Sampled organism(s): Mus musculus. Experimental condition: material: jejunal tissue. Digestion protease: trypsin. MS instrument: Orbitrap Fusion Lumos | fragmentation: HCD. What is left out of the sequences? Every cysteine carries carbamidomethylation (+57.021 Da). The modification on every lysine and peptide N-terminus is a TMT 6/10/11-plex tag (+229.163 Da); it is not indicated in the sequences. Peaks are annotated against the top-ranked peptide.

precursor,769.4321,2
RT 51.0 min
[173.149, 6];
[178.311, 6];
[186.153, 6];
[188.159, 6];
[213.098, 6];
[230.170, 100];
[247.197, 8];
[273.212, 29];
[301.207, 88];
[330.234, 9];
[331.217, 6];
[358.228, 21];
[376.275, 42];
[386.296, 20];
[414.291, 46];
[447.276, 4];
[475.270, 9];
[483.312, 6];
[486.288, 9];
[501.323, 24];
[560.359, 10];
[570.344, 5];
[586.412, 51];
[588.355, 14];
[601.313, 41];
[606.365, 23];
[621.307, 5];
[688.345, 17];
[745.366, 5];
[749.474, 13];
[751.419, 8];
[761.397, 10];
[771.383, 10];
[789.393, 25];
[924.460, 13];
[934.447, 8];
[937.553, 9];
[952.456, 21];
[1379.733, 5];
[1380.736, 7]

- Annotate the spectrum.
  y1 +K: 376.28
y3 +PI: 586.41
y4 +Y: 749.47
y6 +ST: 937.55
b1 +Q: 358.23
b2 +Q: 486.29
b3 +D: 601.31
b4 +S: 688.35
b5 +T: 789.39
b6 +Y: 952.46
b5-H2O: 771.38
b6-H2O: 934.45
a1: 330.23
a5: 761.40
a6: 924.46
whole tag: 230.17

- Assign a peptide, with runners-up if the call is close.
  QQDSTYPIK
Confidence: 99%
Alternatives: none close

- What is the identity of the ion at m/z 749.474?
  What appears at m/z 749.474 is y4, namely the last 4 residues (YPIK), charge 1+.

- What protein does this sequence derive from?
  Dolichyl-diphosphooligosaccharide--protein glycosyltransferase subunit STT3A (Stt3a, P46978), residues 445 to 453.